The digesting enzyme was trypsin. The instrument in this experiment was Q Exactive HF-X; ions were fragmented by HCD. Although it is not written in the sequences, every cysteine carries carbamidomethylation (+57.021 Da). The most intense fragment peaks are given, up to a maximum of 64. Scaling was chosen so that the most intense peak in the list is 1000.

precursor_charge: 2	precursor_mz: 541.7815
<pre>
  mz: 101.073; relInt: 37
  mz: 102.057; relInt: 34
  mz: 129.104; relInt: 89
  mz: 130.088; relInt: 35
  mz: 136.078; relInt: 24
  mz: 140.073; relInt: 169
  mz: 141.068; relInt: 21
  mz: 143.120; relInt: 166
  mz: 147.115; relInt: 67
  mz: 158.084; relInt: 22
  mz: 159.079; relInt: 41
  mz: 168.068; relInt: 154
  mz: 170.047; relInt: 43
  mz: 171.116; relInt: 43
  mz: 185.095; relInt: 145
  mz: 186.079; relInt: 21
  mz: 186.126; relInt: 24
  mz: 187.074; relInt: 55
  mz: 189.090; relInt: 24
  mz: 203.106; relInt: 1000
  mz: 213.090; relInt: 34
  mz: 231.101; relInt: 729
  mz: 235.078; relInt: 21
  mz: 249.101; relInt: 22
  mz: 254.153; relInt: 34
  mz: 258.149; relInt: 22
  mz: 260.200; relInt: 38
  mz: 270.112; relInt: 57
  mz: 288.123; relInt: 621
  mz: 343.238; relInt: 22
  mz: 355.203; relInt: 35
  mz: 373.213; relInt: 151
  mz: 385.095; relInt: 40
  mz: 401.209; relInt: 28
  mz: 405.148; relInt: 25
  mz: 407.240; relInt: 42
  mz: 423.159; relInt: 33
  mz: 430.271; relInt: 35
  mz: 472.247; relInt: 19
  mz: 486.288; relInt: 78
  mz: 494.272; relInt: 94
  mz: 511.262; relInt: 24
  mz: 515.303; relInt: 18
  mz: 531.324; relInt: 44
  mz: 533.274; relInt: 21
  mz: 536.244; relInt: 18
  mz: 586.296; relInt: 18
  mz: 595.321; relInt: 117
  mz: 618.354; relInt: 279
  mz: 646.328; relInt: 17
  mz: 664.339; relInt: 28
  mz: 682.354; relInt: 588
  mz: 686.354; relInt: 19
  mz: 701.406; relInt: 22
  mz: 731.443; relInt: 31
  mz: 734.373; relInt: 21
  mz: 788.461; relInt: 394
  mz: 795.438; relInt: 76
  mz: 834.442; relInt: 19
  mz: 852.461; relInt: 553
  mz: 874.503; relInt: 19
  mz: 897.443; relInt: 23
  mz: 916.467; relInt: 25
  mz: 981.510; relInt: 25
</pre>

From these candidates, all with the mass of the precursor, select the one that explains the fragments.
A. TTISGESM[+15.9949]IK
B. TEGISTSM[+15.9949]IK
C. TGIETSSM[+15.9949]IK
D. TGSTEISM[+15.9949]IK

Result: B, TEGISTSM[+15.9949]IK.

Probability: 0.99
Fragment ions: 203.106 a2+; 231.101 b2+; 288.123 b3+; 682.354 y6+; 852.461 y8+; 788.461 y8-CH4SO+; 618.354 y6-CH4SO+; 143.120 internal-GI-CO; 373.213 a4+; 595.321 y5+; 494.272 y4+; 129.104 y1-H2O+; 795.438 y7+; 147.115 y1+; 270.112 b3-H2O+; 187.074 internal-EG; 531.324 y5-CH4SO+; 171.116 internal-GI; 407.240 y3+; 159.079 internal-EG-CO; 260.200 y2+; 130.088 y1-NH3+; 430.271 y4-CH4SO+; 213.090 b2-H2O+; 102.057 imm. E; 423.159 internal-STSM[+15.9949]; 731.443 y7-CH4SO+; 401.209 b4+; 664.339 y6-H2O+; 981.510 y9+; 189.090 internal-ST; 258.149 internal-GIS; 343.238 y3-CH4SO+; 533.274 parent-NH3++; 235.078 internal-SM[+15.9949]; 834.442 y8-H2O+